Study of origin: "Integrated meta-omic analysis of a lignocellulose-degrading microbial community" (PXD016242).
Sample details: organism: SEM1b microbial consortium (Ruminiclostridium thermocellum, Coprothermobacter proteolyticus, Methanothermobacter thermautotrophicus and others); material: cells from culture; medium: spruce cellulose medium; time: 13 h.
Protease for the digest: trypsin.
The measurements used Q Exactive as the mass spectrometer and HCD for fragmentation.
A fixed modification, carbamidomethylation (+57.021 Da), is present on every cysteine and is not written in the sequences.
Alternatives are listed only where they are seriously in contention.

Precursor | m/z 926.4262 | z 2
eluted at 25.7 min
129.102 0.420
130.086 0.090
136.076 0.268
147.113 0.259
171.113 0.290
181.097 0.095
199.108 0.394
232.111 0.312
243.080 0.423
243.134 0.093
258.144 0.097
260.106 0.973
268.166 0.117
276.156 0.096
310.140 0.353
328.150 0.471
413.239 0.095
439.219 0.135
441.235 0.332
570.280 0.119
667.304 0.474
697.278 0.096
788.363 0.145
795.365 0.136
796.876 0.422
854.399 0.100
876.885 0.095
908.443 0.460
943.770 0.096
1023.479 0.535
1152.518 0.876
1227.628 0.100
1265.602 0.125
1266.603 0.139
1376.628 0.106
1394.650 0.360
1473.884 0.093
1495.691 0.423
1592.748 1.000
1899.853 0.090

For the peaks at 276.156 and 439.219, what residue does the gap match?
That is a gap of 163.063, so it matches tyrosine (Y) (residue mass 163.063).

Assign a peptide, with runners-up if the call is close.
VCPTELEDLQNNYEK (0.99)

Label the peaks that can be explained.
129.102: y1-H2O, 130.086: y1-NH3, 136.076: immonium Y, 147.113: y1, 171.113: int. PT-CO, 181.097: int. PT-H2O, 199.108: int. PT, 232.111: a2, 243.134: int. EL, 258.144: y2-H2O, 260.106: b2, 276.156: y2, 310.140: int. PTE-H2O, 328.150: int. PTE, 439.219: y3, 441.235: int. PTEL, 570.280: int. PTELE, 667.304: y5, 788.363: y13-NH3²⁺, 795.365: y6, 796.876: y13²⁺, 876.885: y14²⁺, 908.443: y7, 1023.479: y8, 1152.518: y9, 1265.602: y10, 1266.603: y10 13C, 1376.628: y11-H2O, 1394.650: y11, 1495.691: y12, 1592.748: y13

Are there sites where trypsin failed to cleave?
No missed cleavages.

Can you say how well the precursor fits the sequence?
Taking 926.4251 as the calculated m/z, the error equals +1.2 ppm.

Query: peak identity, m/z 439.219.
The m/z 439.219 peak is y3, meaning the last 3 residues (YEK), charge 1+.

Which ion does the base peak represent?
Peak at m/z 1592.748, assigned y13: the last 13 residues (PTELEDLQNNYEK), charge 1+.